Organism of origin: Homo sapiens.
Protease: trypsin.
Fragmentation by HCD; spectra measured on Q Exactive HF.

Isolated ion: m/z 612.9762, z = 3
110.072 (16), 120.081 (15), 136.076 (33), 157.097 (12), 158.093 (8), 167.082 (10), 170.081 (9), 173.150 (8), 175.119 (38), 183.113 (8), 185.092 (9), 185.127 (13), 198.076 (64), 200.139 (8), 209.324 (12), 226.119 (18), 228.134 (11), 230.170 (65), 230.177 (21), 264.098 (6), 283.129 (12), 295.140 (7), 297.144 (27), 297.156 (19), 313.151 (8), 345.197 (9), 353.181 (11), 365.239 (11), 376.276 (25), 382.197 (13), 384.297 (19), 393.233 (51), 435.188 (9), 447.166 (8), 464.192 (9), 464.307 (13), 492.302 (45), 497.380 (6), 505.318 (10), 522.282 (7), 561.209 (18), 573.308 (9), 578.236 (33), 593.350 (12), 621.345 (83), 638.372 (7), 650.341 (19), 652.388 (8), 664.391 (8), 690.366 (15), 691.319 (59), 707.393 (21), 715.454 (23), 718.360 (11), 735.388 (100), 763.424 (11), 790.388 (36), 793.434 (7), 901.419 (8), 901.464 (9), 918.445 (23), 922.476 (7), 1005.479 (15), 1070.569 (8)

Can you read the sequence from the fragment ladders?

In neutral form, the 3+ precursor at m/z 612.9762 has a mass of 1835.907 Da.

y ions, from the C-terminus, starting at water plus a proton (19.018):
y1 175.119: +156.101 = R
y3 464.192: +289.073 = possibly C(+57.02) + E (order not shown)
y4 578.236: +114.044 = N
y5 691.319: +113.083 = L/I
y6 790.388: +99.069 = V
y7 918.445: +128.057 = Q
y8 1005.479: +87.034 = S
The whole peptide (MH+) lies 831.44 above the last y ion, matching an unread stretch

b ions: N-terminus first, starting mass one proton (1.007):
b1 393.233: +392.226 = Y with the terminal +229.16
b2 492.302: +99.069 = V
b3 621.345: +129.043 = E
b4 735.388: +114.043 = N

The complement of y 1005.479 lies 97.05 from b 735.388: P

Sequence with mass gaps: (tmt)-YVENPSQVLN<289.073>R. Any L could be I.

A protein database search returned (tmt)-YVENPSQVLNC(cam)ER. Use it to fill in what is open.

289.073: C(cam)E, 289.073 by calculation
The peptide's calculated mass is 1835.904 Da.

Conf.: confident
Assigned peaks:
m/z 136.076: immonium Y
m/z 157.097: internal PS-CO
m/z 158.093: y1-NH3
m/z 167.082: internal PS-H2O
m/z 175.119: y1
m/z 185.092: internal PS
m/z 200.139: internal QV-CO
m/z 228.134: internal QV
m/z 230.170: tag ion
m/z 295.140: internal PSQ-H2O
m/z 313.151: internal PSQ
m/z 365.239: a1
m/z 393.233: b1
m/z 447.166: y3-NH3
m/z 464.192: y3
m/z 464.307: a2
m/z 492.302: b2
m/z 561.209: y4-NH3
m/z 578.236: y4
m/z 593.350: a3
m/z 621.345: b3
m/z 691.319: y5
m/z 707.393: a4
m/z 718.360: b4-NH3
m/z 735.388: b4
m/z 790.388: y6
m/z 901.419: y7-NH3
m/z 901.464: b6-H2O
m/z 918.445: y7
m/z 1005.479: y8